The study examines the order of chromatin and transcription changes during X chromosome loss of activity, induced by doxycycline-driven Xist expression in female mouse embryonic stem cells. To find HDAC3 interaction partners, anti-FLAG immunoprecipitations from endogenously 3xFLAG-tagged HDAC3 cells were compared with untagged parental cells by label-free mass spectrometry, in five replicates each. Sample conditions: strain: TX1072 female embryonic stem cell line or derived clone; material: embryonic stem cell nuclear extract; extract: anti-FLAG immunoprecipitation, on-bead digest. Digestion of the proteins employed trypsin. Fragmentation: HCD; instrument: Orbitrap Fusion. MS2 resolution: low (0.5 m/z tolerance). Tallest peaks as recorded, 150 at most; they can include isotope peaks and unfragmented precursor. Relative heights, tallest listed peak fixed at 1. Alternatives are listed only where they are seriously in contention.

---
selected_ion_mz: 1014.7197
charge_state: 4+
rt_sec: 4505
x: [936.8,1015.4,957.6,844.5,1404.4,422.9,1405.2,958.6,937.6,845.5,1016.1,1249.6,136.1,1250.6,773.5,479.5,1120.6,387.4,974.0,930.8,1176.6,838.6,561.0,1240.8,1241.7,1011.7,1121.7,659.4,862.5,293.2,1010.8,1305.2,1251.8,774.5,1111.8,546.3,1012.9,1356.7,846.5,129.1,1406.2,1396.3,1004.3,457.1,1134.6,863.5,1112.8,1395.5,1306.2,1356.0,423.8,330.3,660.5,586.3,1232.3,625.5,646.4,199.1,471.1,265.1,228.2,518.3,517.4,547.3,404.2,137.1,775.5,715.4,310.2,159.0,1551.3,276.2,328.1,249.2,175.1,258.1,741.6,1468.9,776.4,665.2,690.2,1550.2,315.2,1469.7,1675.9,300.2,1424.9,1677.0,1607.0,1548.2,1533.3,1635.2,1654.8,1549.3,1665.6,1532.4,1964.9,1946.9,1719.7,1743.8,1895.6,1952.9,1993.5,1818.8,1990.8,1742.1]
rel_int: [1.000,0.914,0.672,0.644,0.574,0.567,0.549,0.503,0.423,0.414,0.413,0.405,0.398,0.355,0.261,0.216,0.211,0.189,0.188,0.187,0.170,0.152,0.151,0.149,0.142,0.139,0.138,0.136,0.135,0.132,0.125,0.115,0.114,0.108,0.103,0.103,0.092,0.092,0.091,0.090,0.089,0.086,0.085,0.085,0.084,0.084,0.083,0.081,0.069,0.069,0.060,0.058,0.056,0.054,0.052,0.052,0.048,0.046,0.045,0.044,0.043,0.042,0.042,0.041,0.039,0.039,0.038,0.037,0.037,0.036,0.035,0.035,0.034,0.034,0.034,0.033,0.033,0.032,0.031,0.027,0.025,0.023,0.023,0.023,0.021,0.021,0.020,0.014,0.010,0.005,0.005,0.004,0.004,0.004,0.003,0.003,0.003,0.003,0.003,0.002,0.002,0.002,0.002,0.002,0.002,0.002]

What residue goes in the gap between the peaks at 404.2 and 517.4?
gap=113.2; residue=leucine or isoleucine (L/I); residue mass=113.1

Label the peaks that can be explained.
129.1 a1 or y1-H2O; 136.1 immonium Y; 159.0 immonium W; 258.1 y2-H2O; 330.3 b5++; 387.4 b6++; 404.2 y3; 422.9 b7++; 479.5 b8++; 517.4 y4; 518.3 a4; 546.3 b4; 547.3 b4 M+1; 561.0 b9++; 625.5 b10++; 646.4 y5; 659.4 b5; 660.5 b5 M+1; 741.6 y18+++; 773.5 b6; 774.5 b6 M+1; 838.6 y14++; 844.5 b7; 845.5 b7 M+1; 862.5 y7; 863.5 y7 M+1; 936.8 y23+++; 957.6 b8; 958.6 b8 M+1; 1111.8 y18++; 1120.6 b9; 1121.7 b9 M+1; 1240.8 y20++; 1249.6 b10; 1250.6 b10 M+1; 1305.2 y21++; 1404.4 y23++; 1468.9 y24++; 1550.2 y25++; 1675.9 y14; 1677.0 y14 M+1

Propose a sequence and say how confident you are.
RFEIINAIYEPTEEECEWKPDEEDEVSEELKEK
Reliability: 99%